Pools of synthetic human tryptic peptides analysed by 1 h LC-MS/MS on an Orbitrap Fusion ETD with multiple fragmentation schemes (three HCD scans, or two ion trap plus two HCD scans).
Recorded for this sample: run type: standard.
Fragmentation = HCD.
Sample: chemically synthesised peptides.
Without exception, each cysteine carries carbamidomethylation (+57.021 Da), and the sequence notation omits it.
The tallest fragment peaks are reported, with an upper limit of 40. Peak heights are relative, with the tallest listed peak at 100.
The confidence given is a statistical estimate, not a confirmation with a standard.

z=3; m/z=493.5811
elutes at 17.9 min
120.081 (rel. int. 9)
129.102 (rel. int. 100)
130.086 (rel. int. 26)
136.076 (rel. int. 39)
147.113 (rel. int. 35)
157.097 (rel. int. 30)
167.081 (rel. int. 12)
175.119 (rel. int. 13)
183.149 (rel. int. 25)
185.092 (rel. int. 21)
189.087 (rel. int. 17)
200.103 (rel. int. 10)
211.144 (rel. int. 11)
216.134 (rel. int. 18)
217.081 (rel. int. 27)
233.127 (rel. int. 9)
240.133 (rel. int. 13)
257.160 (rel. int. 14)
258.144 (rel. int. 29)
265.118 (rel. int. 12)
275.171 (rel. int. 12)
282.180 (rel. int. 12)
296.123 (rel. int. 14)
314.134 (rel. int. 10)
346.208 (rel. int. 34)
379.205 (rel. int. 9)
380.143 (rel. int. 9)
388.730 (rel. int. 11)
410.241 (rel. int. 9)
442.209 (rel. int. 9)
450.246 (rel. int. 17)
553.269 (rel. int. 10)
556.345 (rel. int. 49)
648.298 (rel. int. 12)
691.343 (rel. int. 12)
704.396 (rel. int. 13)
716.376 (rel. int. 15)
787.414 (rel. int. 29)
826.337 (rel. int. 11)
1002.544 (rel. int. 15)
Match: PSEYSKACPIAQK
Confidence in the match: 99%
Elemental formula: C64H103N17O21S | Theoretical neutral mass: 1477.7235 Da | Mass error: -1.4 ppm | Explained intensity: 82% | Bonds covered: 10 of 12 | Residues whose order the peaks leave open: S5-K6, P9-I10
Interpreted peaks: 129.102 -> y1-H2O+; 130.086 -> y1-NH3+; 136.076 -> imm Y; 147.113 -> y1+; 157.097 -> a2+; 167.081 -> b2-H2O+; 183.149 -> int. PI-CO; 185.092 -> b2+; 189.087 -> int. SE-CO; 200.103 -> int. AQ; 211.144 -> int. PI; 216.134 -> int. SK; 217.081 -> int. SE; 257.160 -> y2-H2O+; 258.144 -> y2-NH3+; 275.171 -> y2+; 282.180 -> int. PIA; 296.123 -> b3-H2O+; 314.134 -> b3+; 346.208 -> y3+; 380.143 -> int. SEY; 410.241 -> int. PIAQ; 442.209 -> int. ACPI; 556.345 -> y5+; 691.343 -> y12++; 716.376 -> y6+; 787.414 -> y7+; 1002.544 -> y9+